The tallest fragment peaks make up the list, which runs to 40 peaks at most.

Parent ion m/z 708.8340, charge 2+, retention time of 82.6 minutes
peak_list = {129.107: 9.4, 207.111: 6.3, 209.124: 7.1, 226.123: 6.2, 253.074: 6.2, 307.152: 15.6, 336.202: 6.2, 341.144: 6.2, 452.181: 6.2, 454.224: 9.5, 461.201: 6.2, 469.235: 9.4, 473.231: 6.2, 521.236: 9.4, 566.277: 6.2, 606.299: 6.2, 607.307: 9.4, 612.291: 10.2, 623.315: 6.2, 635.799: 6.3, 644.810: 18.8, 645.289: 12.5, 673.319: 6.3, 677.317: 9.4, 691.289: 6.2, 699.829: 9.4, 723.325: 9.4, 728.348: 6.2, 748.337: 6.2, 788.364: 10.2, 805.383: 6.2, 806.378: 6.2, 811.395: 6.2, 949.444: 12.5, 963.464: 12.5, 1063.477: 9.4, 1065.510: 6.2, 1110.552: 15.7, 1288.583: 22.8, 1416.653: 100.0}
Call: KPQDHAQASFC[+57.0215]K
Conf.: confident, 99%
Calculated monoisotopic mass: 1415.6616 Da; Matched intensity: 32%; Protein: Methionyl-tRNA formyltransferase (fmt, A0A1Q9JC29); Position in protein: 192-203; Stretches of unproven order: P2-Q3, A6-Q7, A8-S9, C11-K12
Peak labels:
y5	612.291
y9	1063.477
y11	1288.583
b4	469.235
b5	606.299
b7	805.383
b9	963.464
b10	1110.552
y6-NH3	723.325
b2-NH3	209.124
b3-H2O	336.202
b7-NH3	788.364
b9-H2O(2+)	473.231
prec-H2O(2+)	699.829

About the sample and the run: The sample: organism: Helicobacter pylori. Digestion: trypsin.